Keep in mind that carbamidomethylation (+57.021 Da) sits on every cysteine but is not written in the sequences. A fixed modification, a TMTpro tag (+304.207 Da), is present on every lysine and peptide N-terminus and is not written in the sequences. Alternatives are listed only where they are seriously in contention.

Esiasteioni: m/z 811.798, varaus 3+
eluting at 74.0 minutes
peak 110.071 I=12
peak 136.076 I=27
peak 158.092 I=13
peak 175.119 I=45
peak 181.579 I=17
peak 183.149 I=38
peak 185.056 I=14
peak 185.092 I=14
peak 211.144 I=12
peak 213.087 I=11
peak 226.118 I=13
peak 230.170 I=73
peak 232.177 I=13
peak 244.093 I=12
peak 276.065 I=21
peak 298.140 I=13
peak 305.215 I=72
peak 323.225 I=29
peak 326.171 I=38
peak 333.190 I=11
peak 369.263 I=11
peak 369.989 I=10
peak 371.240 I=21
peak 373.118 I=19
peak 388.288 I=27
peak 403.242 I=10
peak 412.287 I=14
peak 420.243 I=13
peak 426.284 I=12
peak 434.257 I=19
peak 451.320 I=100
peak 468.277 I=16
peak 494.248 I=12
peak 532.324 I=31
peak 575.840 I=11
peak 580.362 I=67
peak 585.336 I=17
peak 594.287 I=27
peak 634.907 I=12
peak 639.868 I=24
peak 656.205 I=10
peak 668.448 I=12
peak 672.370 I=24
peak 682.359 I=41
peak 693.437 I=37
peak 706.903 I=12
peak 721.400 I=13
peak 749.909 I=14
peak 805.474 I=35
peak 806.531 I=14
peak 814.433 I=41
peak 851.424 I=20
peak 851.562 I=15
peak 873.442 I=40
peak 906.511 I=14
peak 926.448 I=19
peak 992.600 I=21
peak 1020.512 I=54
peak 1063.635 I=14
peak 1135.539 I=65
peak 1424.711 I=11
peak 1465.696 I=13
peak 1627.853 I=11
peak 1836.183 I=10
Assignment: KNPDSQYGELIEK
Est. probability: 99%
Modified residues: only the fixed ones
Chemical formula: C90[13C]21H180N20[15N]6O33
Theoretical neutral mass: 2432.3733 Da
Bond coverage: 10 of 12
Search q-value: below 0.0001
Protein's organism: Mus musculus
Precursor neutral mass: 2432.372 Da
Order not shown by the fragments: P3-D4
Fragment assignments: 136.076 -> imm(Y), 305.215 -> intact tag, 369.263 -> b1(2+), 426.284 -> b2(2+), 451.320 -> y1, 532.324 -> b4(2+), 575.840 -> b5(2+), 580.362 -> y2, 639.868 -> b6(2+), 721.400 -> b7(2+), 749.909 -> b8(2+), 806.531 -> y4, 814.433 -> b9(2+), 851.562 -> b2, 992.600 -> y6, 1063.635 -> b4, 1627.853 -> b9

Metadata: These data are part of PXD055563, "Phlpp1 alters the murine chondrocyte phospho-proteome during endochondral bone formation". The origin of the sample is Mus musculus. Conditions of this sample: material: chondrocytes; extract: total protein (unenriched); fraction: 05. The peptides come from proteins digested with trypsin. The spectra were recorded on Orbitrap Fusion Lumos.